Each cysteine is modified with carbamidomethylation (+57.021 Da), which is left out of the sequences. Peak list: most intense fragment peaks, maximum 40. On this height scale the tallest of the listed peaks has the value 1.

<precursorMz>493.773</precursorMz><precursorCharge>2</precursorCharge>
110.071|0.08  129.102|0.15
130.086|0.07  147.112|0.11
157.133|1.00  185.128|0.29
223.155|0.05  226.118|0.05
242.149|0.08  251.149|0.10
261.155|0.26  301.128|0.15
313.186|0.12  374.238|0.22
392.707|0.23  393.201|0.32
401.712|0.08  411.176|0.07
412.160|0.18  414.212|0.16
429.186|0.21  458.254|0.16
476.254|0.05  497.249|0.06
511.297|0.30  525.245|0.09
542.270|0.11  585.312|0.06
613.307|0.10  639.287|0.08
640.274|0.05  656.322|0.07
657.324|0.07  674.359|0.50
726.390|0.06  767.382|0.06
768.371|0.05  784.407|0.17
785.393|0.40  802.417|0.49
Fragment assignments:
147.11	y_1 +K
261.16	y_2 +N
374.24	y_3 +I
511.30	y_4 +H
674.36	y_5 +Y
802.42	y_6 +Q
401.71	y_6 2+
458.25	y_7 2+ +L
185.13	b_2 +AL
313.19	b_3 +Q
613.31	b_5 +YH
726.39	b_6 +I
129.10	y_1-H2O
130.09	y_1-NH3
785.39	y_6-NH3
393.20	y_6-NH3 2+
157.13	a_2
585.31	a_5
223.16	int HI-CO
242.15	int LQ
251.15	int HI
301.13	int YH
414.21	int YHI
429.19	int QYH
542.27	int LQYH
110.07	imm. H
Peptide: ALQYHINK
Est. probability: 99%
Could also be: none
Monoisotopic mass: 985.5345 Da
Backbone bonds with an ion: 7 of 7
Measured neutral mass: 985.531 Da
Order not shown by the fragments: none

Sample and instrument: The biological source of the sample is Homo sapiens. The method of fragmentation was HCD.